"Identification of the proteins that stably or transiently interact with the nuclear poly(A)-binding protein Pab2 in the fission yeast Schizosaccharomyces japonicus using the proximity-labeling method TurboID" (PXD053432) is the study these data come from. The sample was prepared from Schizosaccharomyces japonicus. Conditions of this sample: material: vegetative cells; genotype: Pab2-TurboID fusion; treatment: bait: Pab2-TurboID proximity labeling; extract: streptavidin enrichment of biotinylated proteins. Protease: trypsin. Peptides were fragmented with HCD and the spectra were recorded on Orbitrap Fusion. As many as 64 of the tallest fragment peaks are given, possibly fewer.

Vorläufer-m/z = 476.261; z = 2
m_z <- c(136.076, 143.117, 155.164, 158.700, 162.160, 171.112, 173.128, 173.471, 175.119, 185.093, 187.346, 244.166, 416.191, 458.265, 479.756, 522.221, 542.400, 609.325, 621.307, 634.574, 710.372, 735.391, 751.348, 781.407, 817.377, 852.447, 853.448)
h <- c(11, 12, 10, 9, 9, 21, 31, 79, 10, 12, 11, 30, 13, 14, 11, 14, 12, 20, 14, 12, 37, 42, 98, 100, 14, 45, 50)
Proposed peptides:
1. VAATYEGIK (0.99)
Mods: none; Molecular formula: C43H70N10O14; Theoretical neutral mass: 950.5073 Da; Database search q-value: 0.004; Protein match: Transaldolase (tal1, B6K6D4); Neutral mass: 950.507 Da; Stretches of unproven order: Y5-K9
Peak assignments: 136.076 imm Y, 143.117 a2, 171.112 b2, 609.325 y5, 710.372 y6, 781.407 y7, 852.447 y8